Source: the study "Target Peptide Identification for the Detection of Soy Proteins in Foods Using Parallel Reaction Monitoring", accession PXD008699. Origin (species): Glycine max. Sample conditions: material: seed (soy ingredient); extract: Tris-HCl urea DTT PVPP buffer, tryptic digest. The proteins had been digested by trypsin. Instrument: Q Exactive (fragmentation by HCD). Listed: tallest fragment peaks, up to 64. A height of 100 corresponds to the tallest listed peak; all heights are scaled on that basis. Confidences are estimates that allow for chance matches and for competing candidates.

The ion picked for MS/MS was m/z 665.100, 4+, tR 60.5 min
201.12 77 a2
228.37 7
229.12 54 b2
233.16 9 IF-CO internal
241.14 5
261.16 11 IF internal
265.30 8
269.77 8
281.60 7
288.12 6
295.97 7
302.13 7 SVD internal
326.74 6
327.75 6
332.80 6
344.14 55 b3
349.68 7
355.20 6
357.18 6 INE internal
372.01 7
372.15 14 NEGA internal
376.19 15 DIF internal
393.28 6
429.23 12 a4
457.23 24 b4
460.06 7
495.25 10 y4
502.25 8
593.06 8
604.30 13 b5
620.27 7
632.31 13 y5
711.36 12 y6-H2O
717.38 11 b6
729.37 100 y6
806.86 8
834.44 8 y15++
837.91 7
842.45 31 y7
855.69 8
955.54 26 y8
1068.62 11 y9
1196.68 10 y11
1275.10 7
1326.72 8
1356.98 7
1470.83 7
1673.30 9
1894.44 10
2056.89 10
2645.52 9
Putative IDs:
* DLDIFLSSVDINEGALLLPHFNSK	very high
Modified residues: none | Chemical formula: C121H189N29O38 | Theoretical neutral mass: 2656.3748 Da | Cleavages seen: 13 of 23 | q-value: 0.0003 | Measured neutral mass: 2656.371 Da